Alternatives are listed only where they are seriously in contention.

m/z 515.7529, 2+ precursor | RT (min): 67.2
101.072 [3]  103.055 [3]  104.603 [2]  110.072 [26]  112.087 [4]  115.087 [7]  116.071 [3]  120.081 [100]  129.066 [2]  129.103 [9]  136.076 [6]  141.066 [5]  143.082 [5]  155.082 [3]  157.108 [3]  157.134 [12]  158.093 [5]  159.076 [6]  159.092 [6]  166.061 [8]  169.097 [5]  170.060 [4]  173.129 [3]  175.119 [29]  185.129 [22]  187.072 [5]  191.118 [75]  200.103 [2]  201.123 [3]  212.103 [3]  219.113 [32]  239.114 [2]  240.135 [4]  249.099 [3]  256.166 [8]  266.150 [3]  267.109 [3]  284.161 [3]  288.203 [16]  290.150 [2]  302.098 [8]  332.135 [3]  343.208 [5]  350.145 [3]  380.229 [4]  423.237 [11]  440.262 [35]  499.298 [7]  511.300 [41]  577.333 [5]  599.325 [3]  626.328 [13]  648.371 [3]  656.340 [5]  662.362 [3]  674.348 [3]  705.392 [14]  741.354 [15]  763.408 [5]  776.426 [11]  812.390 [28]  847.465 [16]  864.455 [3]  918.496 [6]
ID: AFADDAPPAR
How sure: 99%
Alternative assignments: none in contention
Modifications: none
Mass error: +3.2 ppm
Share of listed intensity explained: 61%
Backbone bonds with an ion: 7 of 9
Protein: Chromosome partition protein Smc (smc, A0ABR4RM07)
Residues: 610-619
Protein's organism: Bordetella bronchiseptica
Residues whose order the peaks leave open: A1-F2, P8-A9
Marked peaks: y1 175.12; y3 343.21; y4 440.26; y5 511.30; y6 626.33; y7 741.35; y8 812.39; b2 219.11; b3 290.15; y1-H2O 157.11; y1-NH3 158.09; y4-NH3 423.24; a2 191.12; int. AD-CO 159.08; int. AP 169.10; int. AD 187.07; int. APP 266.15; int. ADD 302.10; R-NH3 immonium 112.09; F immonium 120.08
Likely co-fragmented peptide: IAAAGASTLTR, 2+, precursor 516.30. Ions: b2 185.13; b3 256.17; y5 577.33; y6 648.37; y7 705.39; y8 776.43; y9 847.47; y10 918.50

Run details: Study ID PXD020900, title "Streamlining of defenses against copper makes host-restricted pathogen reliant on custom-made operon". The sample was sourced from Bordetella bronchiseptica. Digest: trypsin. Note that the instrument was Q Exactive.